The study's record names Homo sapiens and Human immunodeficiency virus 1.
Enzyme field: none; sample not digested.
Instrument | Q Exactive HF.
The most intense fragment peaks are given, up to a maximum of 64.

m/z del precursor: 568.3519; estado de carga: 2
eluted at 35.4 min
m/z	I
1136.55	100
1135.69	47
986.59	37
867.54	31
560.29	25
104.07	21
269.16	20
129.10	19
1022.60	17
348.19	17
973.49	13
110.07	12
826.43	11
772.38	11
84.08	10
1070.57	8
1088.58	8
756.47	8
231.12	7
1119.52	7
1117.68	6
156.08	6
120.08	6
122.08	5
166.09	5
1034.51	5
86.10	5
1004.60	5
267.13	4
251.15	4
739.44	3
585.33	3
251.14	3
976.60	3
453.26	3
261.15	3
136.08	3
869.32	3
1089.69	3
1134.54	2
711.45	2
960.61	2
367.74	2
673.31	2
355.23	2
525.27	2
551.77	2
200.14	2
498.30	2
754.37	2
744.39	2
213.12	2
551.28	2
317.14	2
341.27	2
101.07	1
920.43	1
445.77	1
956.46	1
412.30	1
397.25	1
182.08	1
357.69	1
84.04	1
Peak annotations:
y2+ +HL	269.16
y3+ +K	397.25
y8+	1022.60
b4+	498.30
b6+ +QI	739.44
b7+ +K	867.54
b8+ +H	1004.60
y2-H2O+	251.15
b8-H2O+	986.59
a6+	711.45
a8+	976.60
precursor+	1135.69
immonium Q-NH3	84.04
immonium K-NH3	84.08
immonium L/I	86.10
immonium Q	101.07
immonium H	110.07
Peptide: IIRDQIKHL
How sure: firm
Modifications: none | Molecular formula: C51H90N16O13 | Explained intensity: 37% | Measured neutral mass: 1134.689 Da